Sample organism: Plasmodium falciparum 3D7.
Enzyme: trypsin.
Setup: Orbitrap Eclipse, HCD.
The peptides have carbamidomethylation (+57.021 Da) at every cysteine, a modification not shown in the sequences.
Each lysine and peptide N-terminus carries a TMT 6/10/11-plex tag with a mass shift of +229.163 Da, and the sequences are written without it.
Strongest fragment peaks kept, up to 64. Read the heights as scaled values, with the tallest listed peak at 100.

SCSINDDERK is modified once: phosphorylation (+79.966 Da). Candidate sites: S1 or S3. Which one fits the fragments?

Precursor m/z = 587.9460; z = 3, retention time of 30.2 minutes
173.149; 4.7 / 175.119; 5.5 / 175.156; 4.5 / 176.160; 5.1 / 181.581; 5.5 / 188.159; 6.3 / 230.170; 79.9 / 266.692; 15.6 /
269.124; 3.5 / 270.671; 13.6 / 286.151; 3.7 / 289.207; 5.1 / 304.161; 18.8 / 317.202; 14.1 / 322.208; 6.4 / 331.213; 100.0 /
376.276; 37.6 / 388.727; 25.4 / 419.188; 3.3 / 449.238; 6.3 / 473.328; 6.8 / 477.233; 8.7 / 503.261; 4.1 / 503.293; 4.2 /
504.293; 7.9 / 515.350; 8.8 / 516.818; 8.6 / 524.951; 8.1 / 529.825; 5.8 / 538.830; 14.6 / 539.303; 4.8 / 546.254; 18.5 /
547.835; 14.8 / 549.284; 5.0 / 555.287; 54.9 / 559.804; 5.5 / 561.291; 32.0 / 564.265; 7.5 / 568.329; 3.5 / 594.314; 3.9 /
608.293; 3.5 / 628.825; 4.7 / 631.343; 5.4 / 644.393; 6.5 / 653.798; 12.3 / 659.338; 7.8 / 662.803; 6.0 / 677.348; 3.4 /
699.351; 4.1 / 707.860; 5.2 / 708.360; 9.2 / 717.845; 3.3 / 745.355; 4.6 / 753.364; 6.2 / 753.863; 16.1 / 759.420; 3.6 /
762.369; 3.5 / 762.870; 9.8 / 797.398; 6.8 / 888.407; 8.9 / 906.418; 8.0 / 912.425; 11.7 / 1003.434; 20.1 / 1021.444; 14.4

The position is S3, as in SCS[Phospho]INDDERK. The assignment to S3 agrees with b1 at 317.202 and b2 at 477.233, while the assignment to S1 does not.

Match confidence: confident
Fragment ions: whole tag = 230.17 | y2²⁺ = 266.69 | internal ER = 286.15 | a1 = 289.21 | b1 = 317.20 | y3-H2O²⁺ = 322.21 | y3²⁺ = 331.21 | y1 = 376.28 | y4²⁺ = 388.73 | a2 = 449.24 | b2 = 477.23 | y6²⁺ = 503.26 | y2-NH3 = 515.35 | b3-H3PO4 = 546.25 | precursor-H3PO4³⁺ = 555.29 | y7²⁺ = 559.80 | y8-H3PO4²⁺ = 594.31 | y3-NH3 = 644.39 | b4-H3PO4 = 659.34 | y4-NH3 = 759.42 | b6-H3PO4 = 888.41 | b7-H3PO4 = 1003.43